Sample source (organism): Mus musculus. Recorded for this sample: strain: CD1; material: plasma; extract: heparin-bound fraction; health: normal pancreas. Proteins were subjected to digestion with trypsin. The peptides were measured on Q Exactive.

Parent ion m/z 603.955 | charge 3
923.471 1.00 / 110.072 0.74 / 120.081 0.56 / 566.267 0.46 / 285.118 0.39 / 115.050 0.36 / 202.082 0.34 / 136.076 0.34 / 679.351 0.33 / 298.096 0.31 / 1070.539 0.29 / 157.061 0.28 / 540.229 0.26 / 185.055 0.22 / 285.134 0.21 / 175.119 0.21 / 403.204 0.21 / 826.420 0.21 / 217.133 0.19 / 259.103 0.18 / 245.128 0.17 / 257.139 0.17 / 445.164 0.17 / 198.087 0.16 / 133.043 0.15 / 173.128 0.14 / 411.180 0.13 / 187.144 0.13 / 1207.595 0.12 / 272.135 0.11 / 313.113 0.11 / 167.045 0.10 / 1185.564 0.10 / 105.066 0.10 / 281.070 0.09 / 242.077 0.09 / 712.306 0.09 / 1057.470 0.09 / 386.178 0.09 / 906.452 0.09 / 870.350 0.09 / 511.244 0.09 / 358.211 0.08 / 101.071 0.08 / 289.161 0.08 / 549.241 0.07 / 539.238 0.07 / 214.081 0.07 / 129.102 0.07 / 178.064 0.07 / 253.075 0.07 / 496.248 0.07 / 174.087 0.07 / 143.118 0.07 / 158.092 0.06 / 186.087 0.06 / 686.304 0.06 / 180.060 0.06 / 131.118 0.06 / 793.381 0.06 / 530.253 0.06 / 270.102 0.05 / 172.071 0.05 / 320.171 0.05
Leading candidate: SNGALC(cam)HFPFLYNNR
Certainty: 0.99
Modifications: carbamidomethylation on C6 | Theoretical neutral mass: 1808.8417 Da | Share of listed intensity explained: 70% | Protein: Fibronectin (Fn1, P11276) | Protein positions: 415-429 | Organism: Mus musculus | Measured neutral mass: 1808.843 Da | Peptide ends: one end was not made by the enzyme
Peak identities: 110.072 Imm-H | 120.081 Imm-F | 133.043 Imm-C(cam) | 136.076 Imm-Y | 158.092 y1-NH3 | 172.071 NG internal | 174.087 a2 | 175.119 y1 | 185.055 b2-NH3 | 202.082 b2 | 217.133 FP-CO internal | 242.077 b3-NH3 | 245.128 FP internal | 257.139 HF-CO internal | 259.103 b3 | 270.102 C(cam)H-CO internal | 272.135 y2-NH3 | 285.134 HF internal | 289.161 y2 | 298.096 C(cam)H internal | 313.113 b4-NH3 | 358.211 PFL internal | 386.178 y3-NH3 | 403.204 y3 | 411.180 LC(cam)H internal | 445.164 C(cam)HF internal | 549.241 y4-NH3 | 566.267 y4 | 679.351 y5 | 826.420 y6 | 870.350 b8-NH3 | 906.452 y7-NH3 | 923.471 y7 | 1070.539 y8 | 1207.595 y9